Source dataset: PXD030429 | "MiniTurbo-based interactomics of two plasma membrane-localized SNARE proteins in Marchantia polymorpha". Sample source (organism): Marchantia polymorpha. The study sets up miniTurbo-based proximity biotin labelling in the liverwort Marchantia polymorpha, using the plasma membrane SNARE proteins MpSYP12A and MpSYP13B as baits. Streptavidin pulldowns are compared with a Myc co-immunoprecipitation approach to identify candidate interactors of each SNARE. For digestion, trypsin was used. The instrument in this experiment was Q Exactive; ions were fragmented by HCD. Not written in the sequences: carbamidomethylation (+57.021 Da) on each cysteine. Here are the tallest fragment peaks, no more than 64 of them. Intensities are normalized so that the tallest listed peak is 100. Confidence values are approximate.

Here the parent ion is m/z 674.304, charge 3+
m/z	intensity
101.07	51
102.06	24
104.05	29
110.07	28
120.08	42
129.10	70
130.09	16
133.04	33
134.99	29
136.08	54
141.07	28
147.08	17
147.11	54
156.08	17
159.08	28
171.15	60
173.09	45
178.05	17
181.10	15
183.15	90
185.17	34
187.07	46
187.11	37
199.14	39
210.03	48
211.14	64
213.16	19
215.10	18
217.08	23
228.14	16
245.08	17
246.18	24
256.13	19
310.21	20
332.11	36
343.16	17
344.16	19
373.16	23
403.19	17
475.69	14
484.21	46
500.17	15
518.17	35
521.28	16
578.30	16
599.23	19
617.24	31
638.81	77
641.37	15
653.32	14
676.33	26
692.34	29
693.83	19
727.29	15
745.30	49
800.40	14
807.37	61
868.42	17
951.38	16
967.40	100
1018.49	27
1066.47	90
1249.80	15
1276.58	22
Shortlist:
  ADSEDVQPLVCDNGSGMVK - secure, 99%
Mods: only the fixed ones | Chemical formula: C81H133N23O33S2 | Matched intensity: 67% | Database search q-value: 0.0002 | Protein match: Actin (AXG93_763s1210, A0A176WPQ5) | Residues: 2-20 | Neutral mass: 2019.890 Da | Order taken from the database: A1-D2, S3-D5, P8-L9, S15-M17
Matched peaks:
101.07	51	imm(Q)
102.06	24	imm(E)
104.05	29	imm(M)
110.07	28	n/a
120.08	42	n/a
129.10	70	y1-H2O
130.09	16	y1-NH3
133.04	33	imm(C(cam))
134.99	29	n/a
136.08	54	n/a
141.07	28	n/a
147.08	17	n/a
147.11	54	y1
156.08	17	n/a
159.08	28	a2
171.15	60	n/a
173.09	45	n/a
178.05	17	n/a
181.10	15	n/a
183.15	90	internal-PL-CO
185.17	34	internal-LV-CO
187.07	46	b2
187.11	37	internal-DV-CO
199.14	39	n/a
210.03	48	n/a
211.14	64	internal-PL
213.16	19	internal-LV
215.10	18	internal-DV
217.08	23	internal-SE
228.14	16	internal-VQ
245.08	17	internal-ED
246.18	24	y2
256.13	19	n/a
310.21	20	internal-PLV
332.11	36	internal-DSE
343.16	17	internal-DVQ
344.16	19	n/a
373.16	23	n/a
403.19	17	n/a
475.69	14	y9-NH3++
484.21	46	y9++
500.17	15	b5-H2O
518.17	35	b5
521.28	16	y5
578.30	16	y6
599.23	19	b6-H2O
617.24	31	b6
638.81	77	y12++
641.37	15	n/a
653.32	14	n/a
676.33	26	n/a
692.34	29	y7
693.83	19	y13-H2O++
727.29	15	b7-H2O
745.30	49	b7
800.40	14	n/a
807.37	61	y8
868.42	17	n/a
951.38	16	n/a
967.40	100	y9
1018.49	27	n/a
1066.47	90	y10
1249.80	15	n/a
1276.58	22	n/a